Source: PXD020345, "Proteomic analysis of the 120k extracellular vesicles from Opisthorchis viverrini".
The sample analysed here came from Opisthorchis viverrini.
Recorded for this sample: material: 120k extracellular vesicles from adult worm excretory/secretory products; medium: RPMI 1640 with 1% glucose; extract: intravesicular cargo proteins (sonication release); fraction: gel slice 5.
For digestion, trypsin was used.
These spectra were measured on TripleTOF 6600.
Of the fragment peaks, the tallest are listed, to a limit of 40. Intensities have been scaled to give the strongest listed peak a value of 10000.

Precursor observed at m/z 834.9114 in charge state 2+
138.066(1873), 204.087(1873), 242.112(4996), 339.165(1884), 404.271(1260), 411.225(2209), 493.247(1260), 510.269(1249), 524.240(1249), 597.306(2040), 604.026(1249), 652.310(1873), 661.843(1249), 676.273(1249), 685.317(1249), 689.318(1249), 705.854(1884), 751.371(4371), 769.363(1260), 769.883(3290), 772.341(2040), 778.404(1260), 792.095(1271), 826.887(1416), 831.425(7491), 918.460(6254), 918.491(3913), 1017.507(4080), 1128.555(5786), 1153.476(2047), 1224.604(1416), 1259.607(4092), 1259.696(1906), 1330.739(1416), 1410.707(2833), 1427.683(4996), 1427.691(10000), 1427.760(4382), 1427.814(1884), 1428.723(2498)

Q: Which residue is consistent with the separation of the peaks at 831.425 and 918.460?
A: The two peaks differ by 87.035; this matches serine (S), residue mass 87.032.

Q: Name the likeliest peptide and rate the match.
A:
1. [+42.0106]-AQPANQVSPQSDEKK	almost certain, 99%

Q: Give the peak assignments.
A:
242.11 b2
339.17 b3
510.27 internal PANQV
524.24 b5
597.31 internal PANQVS
652.31 b6
685.32 internal PQSDEK
705.85 y13-NH3^2+
751.37 b7
769.36 y14-H2O^2+
769.88 y14-NH3^2+
778.40 y14^2+
831.43 y7
918.46 y8
1017.51 y9
1128.56 y10-NH3
1259.61 y11
1410.71 y13-NH3
1427.69 y13

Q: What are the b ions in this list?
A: b2, b3, b5, b6 and b7.

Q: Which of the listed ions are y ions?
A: y7, y8, y9, y11, y13 and y14.